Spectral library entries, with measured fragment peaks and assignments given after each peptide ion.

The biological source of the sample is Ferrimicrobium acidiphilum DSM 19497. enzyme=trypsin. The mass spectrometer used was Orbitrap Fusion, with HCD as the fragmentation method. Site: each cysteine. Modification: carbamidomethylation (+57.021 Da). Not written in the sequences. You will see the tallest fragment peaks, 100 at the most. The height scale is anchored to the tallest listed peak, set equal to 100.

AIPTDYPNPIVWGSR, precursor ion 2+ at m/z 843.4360
• 1025.5540;100 = y(9)
• 751.3766;39 = y(13)^2+
• 314.1347;21 = int(PTD)
• 814.4582;21 = y(7)
• 1084.5822;20
• 1303.6432;19 = y(11)
• 477.1989;18 = int(PTDY)
• 1188.6158;17 = y(10)
• 449.2036;16
• 1501.7456;13 = y(13)
• 505.2517;11 = y(4)
• 928.4967;10 = y(8)
• 1404.6917;9 = y(12)
• 173.4063;7
• 319.1723;6 = y(3)
• 604.3205;6 = y(5)
• 1370.7397;5
• 542.7958;5
• 729.8668;5
• 157.1333;5 = a(2)
• 302.1526;5
• 203.0850;5
• 1414.6691;5
• 199.1074;4 = int(PT)
• 742.8703;4 = y(13)-H2O^2+ 13C
• 1155.6158;4
• 688.2886;4
• 997.5021;4
• 171.1126;4 = int(PT-CO)
• 548.2361;4
• 685.8827;3
• 1271.6638;3
• 296.1231;3 = int(PTD-H2O)
• 513.2800;3 = y(9)^2+
• 742.3644;3 = y(13)-H2O^2+
• 987.5222;3
• 212.1038;3 = int(PN)
• 1270.6497;3
• 389.1494;2
• 594.8127;2 = y(10)^2+
• 1066.5822;2
• 215.1398;2
• 661.3207;2 = b(6)
• 1290.5939;2
• 450.2132;2
• 1384.7202;2
• 1160.6187;2
• 554.2158;2
• 183.1502;2
• 697.8745;2
• 1537.2003;2
• 1161.5856;2
• 732.0906;2
• 185.1277;2 = b(2)
• 157.1181;1
Certainty: 99%

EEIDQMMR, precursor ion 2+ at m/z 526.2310
• 680.2871;100 = y(5)
• 793.3719;58 = y(6)
• 173.3851;41
• 437.2013;41 = y(3)
• 565.2606;38 = y(4)
• 259.0934;23 = b(2)
• 306.1605;22 = y(2)
• 231.0975;20 = a(2)
• 241.0816;20 = b(2)-H2O
• 663.2520;16
• 175.1192;12 = y(1)
• 326.1725;12
• 548.2336;11 = y(4)-NH3
• 213.0871;11
• 229.1186;9 = int(ID)
• 195.0762;9
• 486.6397;9
• 618.4706;8
• 319.4334;8
• 153.6861;6
• 144.0860;6
• 151.4502;6
Certainty: 99%

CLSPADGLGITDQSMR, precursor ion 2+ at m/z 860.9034
• 1360.6523;100 = y(13)
• 907.4307;64 = y(8)
• 1077.5359;46 = y(10)
• 1447.6854;44 = y(14)
• 361.1538;39 = b(3)
• 246.1268;36 = a(2)
• 680.8310;36 = y(13)^2+
• 1192.5629;31 = y(11)
• 737.3265;28 = y(6)
• 173.3985;26
• 274.1219;23 = b(2)
• 724.3478;14 = y(14)^2+
• 1263.6000;14 = y(12)
• 521.2509;13 = y(4)
• 1020.5192;12 = y(9)
• 850.4107;11 = y(7)
• 284.1238;9 = int(PAD)
• 1264.6263;6
• 454.2336;6 = int(PADGL)
• 636.2768;5 = y(5)
• 851.9035;5 = p-H2O^2+
• 1342.6459;5 = y(13)-H2O
• 426.2352;5
• 343.1447;4 = b(3)-H2O
• 711.3741;4
• 671.8325;4
• 715.3389;4 = y(14)-H2O^2+
• 541.2628;4
• 151.1816;4
• 393.1925;3 = y(3)
• 675.3564;3
• 513.2655;3
• 288.9349;3
• 200.8195;3
• 269.2234;2
• 145.6418;2
• 144.9180;2
Certainty: 99%

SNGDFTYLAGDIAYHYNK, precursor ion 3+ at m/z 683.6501
• 1080.5144;100 = y(9)
• 1151.5503;88 = y(10)
• 924.4381;64 = y(16)^2+
• 798.9374;62
• 173.3980;62
• 795.3792;53 = y(6)
• 765.3807;51 = y(13)^2+ 13C
• 867.4663;49
• 202.0821;46 = b(2)
• 578.6501;46
• 764.8802;42 = y(13)^2+
• 838.9111;41 = y(14)^2+ 13C
• 1264.6375;39 = y(11)
• 561.2818;39 = y(4)
• 576.7844;32 = y(10)^2+ 13C
• 838.4119;31 = y(14)^2+
• 714.3508;31 = y(12)^2+
• 357.1051;30 = b(4)-NH3
• 576.2792;30 = y(10)^2+
• 724.3375;28 = y(5)
• 763.4256;27
• 633.3189;26 = y(11)^2+ 13C
• 566.2277;23
• 832.4464;22
• 677.9848;22 = p-NH3^3+
• 830.8950;21
• 672.3047;20
• 979.5004;20
• 249.1594;20 = int(YL-CO)
• 632.3313;19
• 540.7557;19 = y(9)^2+
• 887.4299;19
• 632.8214;19 = y(11)^2+
• 765.8727;19
• 185.0562;18 = b(2)-NH3
• 424.2210;17 = y(3)
• 1428.6768;17
• 881.3836;16
• 611.6747;15
• 587.2109;15
• 285.1201;15
• 916.9887;15
• 261.1581;14 = y(2)
• 157.0603;14
• 265.1189;14 = int(TY)
• 896.4335;14
• 277.1551;13 = int(YL)
• 444.7635;12
• 233.1288;12
• 259.1022;11 = b(3)
Certainty: 99%